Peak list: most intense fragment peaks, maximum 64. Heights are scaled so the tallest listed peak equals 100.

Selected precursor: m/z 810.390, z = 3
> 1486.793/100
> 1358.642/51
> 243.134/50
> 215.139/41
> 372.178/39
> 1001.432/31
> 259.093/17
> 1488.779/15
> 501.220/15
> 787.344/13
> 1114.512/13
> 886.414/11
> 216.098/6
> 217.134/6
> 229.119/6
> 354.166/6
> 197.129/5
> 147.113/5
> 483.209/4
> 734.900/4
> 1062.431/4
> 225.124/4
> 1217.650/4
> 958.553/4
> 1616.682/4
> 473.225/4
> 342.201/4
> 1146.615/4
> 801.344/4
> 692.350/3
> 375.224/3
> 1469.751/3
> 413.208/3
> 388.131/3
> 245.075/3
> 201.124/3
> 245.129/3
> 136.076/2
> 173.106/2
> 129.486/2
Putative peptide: LEEINTLEEPFLDVDC[+57.0215]EHVK
Confidence in the match: 90%
Formula: C106H165N25O38S; Matched intensity: 64%; Bond coverage: 8 of 19; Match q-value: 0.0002; Species: Trichoplusia ni; Order not fixed by the main ion series: L1-E2, I4-E9, P10-F11, D15-V19
Peak annotations: 147.113 [y1+], 201.124 [int. LD-CO], 215.139 [a2+], 216.098 [int. NT], 217.134 [int. PF-CO], 225.124 [b2-H2O+], 229.119 [int. LD], 243.134 [b2+], 245.129 [int. PF], 259.093 [int. EE], 354.166 [b3-H2O+], 372.178 [b3+], 473.225 [int. TLEE], 501.220 [y8++], 787.344 [y6+], 886.414 [y7+], 1001.432 [y8+], 1114.512 [y9+], 1358.642 [y11+]

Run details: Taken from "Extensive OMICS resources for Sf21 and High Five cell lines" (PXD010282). Species in the dataset: Spodoptera frugiperda and Trichoplusia ni. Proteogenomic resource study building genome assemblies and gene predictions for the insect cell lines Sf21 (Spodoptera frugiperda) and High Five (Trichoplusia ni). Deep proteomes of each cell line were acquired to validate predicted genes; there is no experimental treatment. Sample details: strain: High Five; material: cells; extract: tryptic peptides, high pH reversed-phase prefractionated; method: MaxQuant Andromeda peak list, HCD FTMS. For digestion, trypsin was used. Fragment m/z values are singly charged equivalents where a charge could be assigned, and as recorded otherwise.